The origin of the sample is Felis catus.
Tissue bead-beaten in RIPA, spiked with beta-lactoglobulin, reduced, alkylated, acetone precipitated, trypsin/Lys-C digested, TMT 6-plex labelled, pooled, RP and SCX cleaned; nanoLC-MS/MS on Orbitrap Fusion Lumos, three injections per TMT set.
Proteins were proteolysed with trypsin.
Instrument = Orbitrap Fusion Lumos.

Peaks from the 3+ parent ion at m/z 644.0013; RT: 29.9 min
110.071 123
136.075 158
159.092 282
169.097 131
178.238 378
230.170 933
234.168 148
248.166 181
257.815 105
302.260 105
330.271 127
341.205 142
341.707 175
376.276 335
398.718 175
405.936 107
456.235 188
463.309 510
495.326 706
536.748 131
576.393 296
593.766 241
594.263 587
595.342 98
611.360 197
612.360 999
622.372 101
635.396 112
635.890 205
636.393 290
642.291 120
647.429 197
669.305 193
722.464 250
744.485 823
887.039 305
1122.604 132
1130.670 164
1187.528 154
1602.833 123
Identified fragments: y1 = 376.276, y2 = 463.309, y3 = 576.393, y4 = 647.429, y5 = 744.485, b2 = 495.326, b2++ = 248.166, b3++ = 341.205, b4++ = 398.718, b5++ = 456.235, b7++ = 593.766, b8++ = 642.291, a1 = 330.271, internal PA = 169.097, immonium H = 110.071, immonium W = 159.092, tag ion = 230.170
Peptide call: K[+229.1629]HWDDC[+57.0215]DPALSK[+229.1629] 70%; alternatively [+229.1629]-KHWDDC[+57.0215]DPALSK[+229.1629] 30%
Protein match: Histidine-rich glycoprotein (HRG, A0ABI7ZG80)
Species: Felis catus